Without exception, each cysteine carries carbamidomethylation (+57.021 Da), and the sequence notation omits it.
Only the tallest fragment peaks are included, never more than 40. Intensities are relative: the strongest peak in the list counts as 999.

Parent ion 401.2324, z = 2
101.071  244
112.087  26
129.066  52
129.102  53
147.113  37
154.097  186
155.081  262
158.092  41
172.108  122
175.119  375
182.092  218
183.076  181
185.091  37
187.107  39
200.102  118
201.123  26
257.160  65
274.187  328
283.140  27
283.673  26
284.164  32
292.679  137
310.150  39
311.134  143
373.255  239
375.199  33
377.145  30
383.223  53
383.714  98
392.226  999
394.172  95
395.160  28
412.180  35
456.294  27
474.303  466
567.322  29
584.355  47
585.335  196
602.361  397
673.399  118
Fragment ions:
ion	m/z
y_1	175.119
y_2	274.187
y_3	373.255
y_4	474.303
y_5	602.361
y_6	673.399
b_2	200.102
y_1-NH3	158.092
y_2-NH3	257.160
y_4-H2O	456.294
y_5-H2O	584.355
y_5-NH3	585.335
y_5-H2O++	292.679
b_2-H2O	182.092
b_2-NH3	183.076
b_3-H2O	310.150
b_3-NH3	311.134
b_4-NH3	412.180
a_1	101.071
a_2	172.108
parent-H2O++	392.226
int TV	201.123
imm. R-NH3	112.087
Ranking:
#1 QAQTVVR: 99%
PTMs: none; Precursor mass error: -0.3 ppm; Backbone bonds with an ion: 6 of 6; Precursor neutral mass: 800.450 Da

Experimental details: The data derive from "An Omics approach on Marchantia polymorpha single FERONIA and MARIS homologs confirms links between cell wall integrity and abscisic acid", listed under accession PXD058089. The material is from Marchantia polymorpha. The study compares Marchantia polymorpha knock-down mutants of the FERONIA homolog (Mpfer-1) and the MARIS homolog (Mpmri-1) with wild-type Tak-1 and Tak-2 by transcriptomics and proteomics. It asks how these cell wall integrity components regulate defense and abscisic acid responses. Sample details: run type: fraction series; material: thallus with rhizoids; pooled conditions: Tak-1, Tak-2, Mpfer-1, Mpmri-1; extract: strong cation exchange fractionation; fraction: SCX fraction 5. Digestion protease: trypsin. Spectra were recorded on Q Exactive Plus using HCD fragmentation.